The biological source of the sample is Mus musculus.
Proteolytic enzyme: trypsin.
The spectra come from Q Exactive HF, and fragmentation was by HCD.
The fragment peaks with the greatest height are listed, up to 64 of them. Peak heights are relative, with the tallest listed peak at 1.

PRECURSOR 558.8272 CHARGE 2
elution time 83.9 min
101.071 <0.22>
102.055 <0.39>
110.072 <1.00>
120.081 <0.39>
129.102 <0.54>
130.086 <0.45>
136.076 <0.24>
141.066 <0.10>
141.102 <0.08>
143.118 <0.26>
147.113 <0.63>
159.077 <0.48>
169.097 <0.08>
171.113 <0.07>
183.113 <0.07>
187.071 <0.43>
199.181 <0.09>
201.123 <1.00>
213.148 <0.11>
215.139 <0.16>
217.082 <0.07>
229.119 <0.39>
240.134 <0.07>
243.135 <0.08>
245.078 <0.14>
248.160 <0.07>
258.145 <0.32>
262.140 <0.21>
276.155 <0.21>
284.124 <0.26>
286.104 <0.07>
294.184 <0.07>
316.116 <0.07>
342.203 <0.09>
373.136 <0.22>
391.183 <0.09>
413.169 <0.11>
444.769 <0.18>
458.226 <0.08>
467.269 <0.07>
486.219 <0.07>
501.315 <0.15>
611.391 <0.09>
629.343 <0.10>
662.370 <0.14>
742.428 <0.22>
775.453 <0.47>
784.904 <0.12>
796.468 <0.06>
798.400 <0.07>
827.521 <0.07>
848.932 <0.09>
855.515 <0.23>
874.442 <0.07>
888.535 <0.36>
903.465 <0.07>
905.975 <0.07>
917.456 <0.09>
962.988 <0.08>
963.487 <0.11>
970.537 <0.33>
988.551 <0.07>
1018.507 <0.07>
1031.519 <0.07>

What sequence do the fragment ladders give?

The neutral mass calculated from the precursor m/z 558.8272 and charge 2+ is 1115.640 Da.

y series, C-terminal end first, starting from the mass of water plus a proton (19.018):
y1 147.113: +128.095 = K
y2 262.140: +115.027 = D
y 662.370: +400.230 = a gap, not read here
y 775.453: +113.083 = L/I
y 888.535: +113.082 = L/I
What remains between the final y ion and the whole peptide (MH+)? 228.11 = maybe D + L/I, or E + V, or M + P; order not shown

Here is the b series, read from the N-terminus and starting from a proton (1.007):
b2 229.119: +228.112 = maybe D + L/I, or E + V, or M + P; order not shown
b3 342.203: +113.084 = L/I
b5 611.391: +269.188 = maybe L/I + R; order not shown
b6 742.428: +131.037 = M
b7 855.515: +113.087 = L/I
b8 970.537: +115.022 = D
Last b -> MH+ - H2O (whole peptide): 128.10 = K

b 611.391 plus y 662.370 differs from the neutral mass plus two protons by 156.11 = R

Putting the steps together: [228.112 Da]LLRMLDK. This is not a full sequence. L stands for leucine or isoleucine, which have the same mass.

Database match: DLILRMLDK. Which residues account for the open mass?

The gap of 228.112 is DL, calculated 228.111.
Calculated mass 1115.637 Da; observed 1115.640 Da.

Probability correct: 0.99
Annotated peaks: 201.12 (a2); 147.11 (y1); 129.10 (y1-H2O); 775.45 (y6); 130.09 (y1-NH3); 229.12 (b2); 888.54 (y7); 970.54 (b8); 855.52 (b7); 742.43 (b6); 262.14 (y2); 444.77 (y7^2+); 501.32 (y8^2+); 662.37 (y5); 342.20 (b3); 611.39 (b5); 827.52 (a7)